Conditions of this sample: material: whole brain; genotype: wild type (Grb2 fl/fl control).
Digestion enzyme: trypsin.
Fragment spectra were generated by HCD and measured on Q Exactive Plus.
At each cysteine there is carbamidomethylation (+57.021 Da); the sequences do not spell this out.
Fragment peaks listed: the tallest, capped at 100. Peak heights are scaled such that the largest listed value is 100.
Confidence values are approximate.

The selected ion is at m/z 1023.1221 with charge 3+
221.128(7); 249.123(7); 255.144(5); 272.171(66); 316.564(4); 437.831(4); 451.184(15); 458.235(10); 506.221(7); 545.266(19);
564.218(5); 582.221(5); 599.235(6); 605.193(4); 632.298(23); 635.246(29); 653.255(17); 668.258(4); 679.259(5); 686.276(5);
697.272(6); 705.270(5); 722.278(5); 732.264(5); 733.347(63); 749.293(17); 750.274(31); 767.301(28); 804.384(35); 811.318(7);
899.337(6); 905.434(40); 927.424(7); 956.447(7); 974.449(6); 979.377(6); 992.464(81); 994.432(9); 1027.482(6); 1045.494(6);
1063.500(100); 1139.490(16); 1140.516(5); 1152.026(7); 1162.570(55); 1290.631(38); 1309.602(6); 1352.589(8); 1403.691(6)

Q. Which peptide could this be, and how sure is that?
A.
1. TFSDMANPDPDGSQNSLQVASTATSSGEPR [0.99]

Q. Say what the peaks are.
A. 272.171 = y2, 458.235 = y4, 545.266 = y5, 632.298 = y6, 733.347 = y7, 804.384 = y8, 905.434 = y9, 992.464 = y10, 1063.500 = y11, 1162.570 = y12, 1290.631 = y13, 249.123 = b2, 451.184 = b4, 582.221 = b5, 653.255 = b6, 767.301 = b7, 979.377 = b9, 255.144 = y2-NH3, 974.449 = y10-H2O, 1045.494 = y11-H2O, 635.246 = b6-H2O, 749.293 = b7-H2O, 750.274 = b7-NH3, 221.128 = a2